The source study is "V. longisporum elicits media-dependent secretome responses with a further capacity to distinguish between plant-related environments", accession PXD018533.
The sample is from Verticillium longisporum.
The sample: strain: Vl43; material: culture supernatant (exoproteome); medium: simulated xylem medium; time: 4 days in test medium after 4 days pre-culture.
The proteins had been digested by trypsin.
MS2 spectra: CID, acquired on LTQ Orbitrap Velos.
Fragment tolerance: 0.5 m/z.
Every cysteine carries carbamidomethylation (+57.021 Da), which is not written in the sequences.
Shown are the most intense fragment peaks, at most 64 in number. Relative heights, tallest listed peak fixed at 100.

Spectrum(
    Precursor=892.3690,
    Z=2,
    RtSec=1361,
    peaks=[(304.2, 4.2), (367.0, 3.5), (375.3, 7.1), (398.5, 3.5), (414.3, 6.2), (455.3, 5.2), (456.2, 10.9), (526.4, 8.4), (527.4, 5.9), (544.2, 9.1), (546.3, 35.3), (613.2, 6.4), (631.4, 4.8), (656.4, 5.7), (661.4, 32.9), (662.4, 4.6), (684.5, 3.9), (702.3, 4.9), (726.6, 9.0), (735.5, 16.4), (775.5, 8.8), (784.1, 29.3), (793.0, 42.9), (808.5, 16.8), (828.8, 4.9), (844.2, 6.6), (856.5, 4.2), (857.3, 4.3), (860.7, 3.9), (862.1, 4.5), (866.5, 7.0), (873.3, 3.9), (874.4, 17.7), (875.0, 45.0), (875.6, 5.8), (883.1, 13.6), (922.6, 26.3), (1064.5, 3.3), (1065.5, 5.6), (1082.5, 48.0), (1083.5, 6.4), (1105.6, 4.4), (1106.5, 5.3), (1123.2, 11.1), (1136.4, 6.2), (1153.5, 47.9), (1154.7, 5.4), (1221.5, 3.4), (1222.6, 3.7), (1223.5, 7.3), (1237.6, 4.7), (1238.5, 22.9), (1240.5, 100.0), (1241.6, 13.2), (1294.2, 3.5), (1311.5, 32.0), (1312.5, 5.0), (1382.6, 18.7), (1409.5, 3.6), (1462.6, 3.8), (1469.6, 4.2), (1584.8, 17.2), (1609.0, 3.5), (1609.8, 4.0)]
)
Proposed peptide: AQN[+0.9840]SAASACNFDGNAER
Confidence in the match: 0.95
Mods: deamidation on N3 | Formula: C69H106N24O30S | Precursor mass error: +0.4 ppm | Explained intensity: 79% | Neutral mass: 1782.723 Da | Residues whose order the peaks leave open: A1-Q2, G13-N14
Assigned peaks: y2 +ER at 304.2 | y3 +A at 375.3 | y5 +GN at 546.3 | y6 +D at 661.4 | y7 +F at 808.5 | y8 +N at 922.6 | y9 +C at 1082.5 | y10 +A at 1153.5 | y11 +S at 1240.5 | y12 +A at 1311.5 | y12++ at 656.4 | y13 +A at 1382.6 | y14 +S at 1469.6 | y14++ at 735.5 | y15 +N[+0.9840] at 1584.8 | y15++ at 793.0 | b6 at 544.2 | b7 +S at 631.4 | b8 +A at 702.3 | b12 at 1238.5 | b14 +GN at 1409.5 | b16 +AE at 1609.8 | y9-H2O at 1064.5 | y9-NH3 at 1065.5 | y10-NH3 at 1136.4 | y11-H2O at 1222.6 | y11-NH3 at 1223.5 | y15-H2O++ at 784.1 | b5-H2O at 455.3 | b5-NH3 at 456.2 | b6-H2O at 526.4 | b7-H2O at 613.2 | b11-H2O at 1105.6 | b11-NH3 at 1106.5 | b12-NH3 at 1221.5 | b15-H2O at 1462.6 | prec-H2O++ at 883.1 | y6 isotope at 662.4 | y9 isotope at 1083.5 | y11 isotope at 1241.6 | y12 isotope at 1312.5